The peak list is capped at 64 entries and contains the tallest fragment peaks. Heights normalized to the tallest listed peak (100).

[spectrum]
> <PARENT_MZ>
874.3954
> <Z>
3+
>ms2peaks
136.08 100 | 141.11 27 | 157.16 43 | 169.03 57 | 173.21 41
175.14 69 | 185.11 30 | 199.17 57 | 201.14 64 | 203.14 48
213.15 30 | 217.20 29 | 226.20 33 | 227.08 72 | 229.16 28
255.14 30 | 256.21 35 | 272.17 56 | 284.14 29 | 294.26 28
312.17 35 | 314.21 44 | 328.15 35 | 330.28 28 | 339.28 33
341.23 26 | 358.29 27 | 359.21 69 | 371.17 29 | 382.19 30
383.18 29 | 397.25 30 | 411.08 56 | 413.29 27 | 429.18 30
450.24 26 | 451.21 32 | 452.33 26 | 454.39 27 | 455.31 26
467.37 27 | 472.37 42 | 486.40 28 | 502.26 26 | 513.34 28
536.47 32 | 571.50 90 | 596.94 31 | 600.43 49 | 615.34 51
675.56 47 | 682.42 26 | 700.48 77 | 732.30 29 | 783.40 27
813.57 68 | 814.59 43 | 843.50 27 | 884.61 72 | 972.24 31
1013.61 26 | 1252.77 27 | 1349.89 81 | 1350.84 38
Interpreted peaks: 157.16 is y1-H2O, 175.14 is y1 or a2, 185.11 is b2-H2O, 203.14 is b2, 272.17 is y2, 314.21 is b3-H2O, 341.23 is y3-H2O, 359.21 is y3, 429.18 is b4, 454.39 is y4-H2O, 472.37 is y4, 571.50 is y5, 682.42 is y6-H2O, 700.48 is y6, 813.57 is y7, 814.59 is y7 iso1, 884.61 is y8, 1013.61 is y9, 1252.77 is y12-H3PO4
Peptide: DSEPMPASTEEPGS(ph)LEALEVLSPR (confidence 80%); else DSEPMPAS(ph)TEEPGSLEALEVLSPR (confidence 10%); else DSEPMPAST(ph)EEPGSLEALEVLSPR (confidence 5%)
Protein: Monocarboxylate transporter 3 (Slc16a8, O35308)
Measured neutral mass: 2620.164 Da

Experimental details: Sample: Mus musculus. The mass spectrometer used for acquisition was Orbitrap Fusion Lumos. Fragments were measured at unit resolution, so match them within 0.5 m/z.